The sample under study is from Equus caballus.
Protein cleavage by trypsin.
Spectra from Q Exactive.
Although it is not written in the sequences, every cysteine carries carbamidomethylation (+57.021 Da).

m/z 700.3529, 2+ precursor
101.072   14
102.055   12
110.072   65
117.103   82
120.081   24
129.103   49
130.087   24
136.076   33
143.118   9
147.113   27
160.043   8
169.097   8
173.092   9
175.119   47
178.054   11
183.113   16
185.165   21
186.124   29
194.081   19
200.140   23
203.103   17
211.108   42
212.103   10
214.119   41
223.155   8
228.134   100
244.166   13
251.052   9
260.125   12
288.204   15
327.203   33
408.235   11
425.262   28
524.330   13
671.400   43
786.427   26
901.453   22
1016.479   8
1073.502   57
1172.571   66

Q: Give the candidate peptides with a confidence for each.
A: VQVGDDDFVHIR
Conf.: very strong, 99%
Other candidates: none in contention

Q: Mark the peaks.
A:
175.119	y1
288.204	y2
425.262	y3
524.330	y4
671.400	y5
786.427	y6
901.453	y7
1016.479	y8
1073.502	y9
1172.571	y10
228.134	b2
327.203	b3
408.235	y3-NH3
211.108	b2-NH3
200.140	a2
101.072	Imm-Q
110.072	Imm-H
120.081	Imm-F

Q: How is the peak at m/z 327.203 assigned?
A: The signal at m/z 327.203 corresponds to b3, namely the first 3 residues (VQV), charge 1+.

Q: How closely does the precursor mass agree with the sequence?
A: Expected m/z 700.3519; deviation +1.5 ppm.

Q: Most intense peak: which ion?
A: Ion: b2. m/z: 228.134. Corresponds to the first 2 residues (VQ), charge 1+.